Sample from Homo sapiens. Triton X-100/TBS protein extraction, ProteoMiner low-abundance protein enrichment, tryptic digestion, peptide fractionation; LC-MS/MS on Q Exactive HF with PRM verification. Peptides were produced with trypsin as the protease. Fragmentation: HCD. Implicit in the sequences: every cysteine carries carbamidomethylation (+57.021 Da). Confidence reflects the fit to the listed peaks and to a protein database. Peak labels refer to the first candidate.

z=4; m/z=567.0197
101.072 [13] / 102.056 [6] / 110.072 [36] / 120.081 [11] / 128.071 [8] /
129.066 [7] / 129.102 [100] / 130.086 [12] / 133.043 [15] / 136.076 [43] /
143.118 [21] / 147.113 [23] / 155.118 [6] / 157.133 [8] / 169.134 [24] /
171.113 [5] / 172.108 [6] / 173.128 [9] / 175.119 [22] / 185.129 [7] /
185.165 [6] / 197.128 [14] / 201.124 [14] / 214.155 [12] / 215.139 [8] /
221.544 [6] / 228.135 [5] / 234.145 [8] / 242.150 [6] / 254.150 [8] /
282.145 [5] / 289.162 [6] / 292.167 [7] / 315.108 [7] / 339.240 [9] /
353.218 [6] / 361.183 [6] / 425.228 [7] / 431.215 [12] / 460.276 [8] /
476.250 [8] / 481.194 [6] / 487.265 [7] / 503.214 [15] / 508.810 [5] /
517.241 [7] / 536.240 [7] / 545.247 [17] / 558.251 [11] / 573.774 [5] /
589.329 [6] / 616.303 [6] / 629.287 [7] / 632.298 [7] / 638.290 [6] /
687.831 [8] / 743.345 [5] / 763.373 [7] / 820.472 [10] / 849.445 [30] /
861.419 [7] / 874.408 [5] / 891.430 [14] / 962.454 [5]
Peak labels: y1 147.113; y2 234.145; y4 476.250; y5 589.329; y7 849.445; y7²⁺ 425.228; y9²⁺ 573.774; y10²⁺ 638.290; y11²⁺ 687.831; b2 292.167; y1-H2O 129.102; y1-NH3 130.086; y10-H2O²⁺ 629.287; y12-NH3²⁺ 743.345; immonium Q 101.072; immonium E 102.056; immonium H 110.072; immonium C(cam) 133.043; immonium Y 136.076
Putative peptide: YKPVCNQVECHPYLNQSK via the M+1 peak 80%; YKPVCN[Deamidated]QVECHPYLNQSK 5%
From protein: Aldo-keto reductase family 1 member C4 (AKR1C4, P17516)
Residues: 184-201
Measured neutral mass: 2264.050 Da (M+1 peak)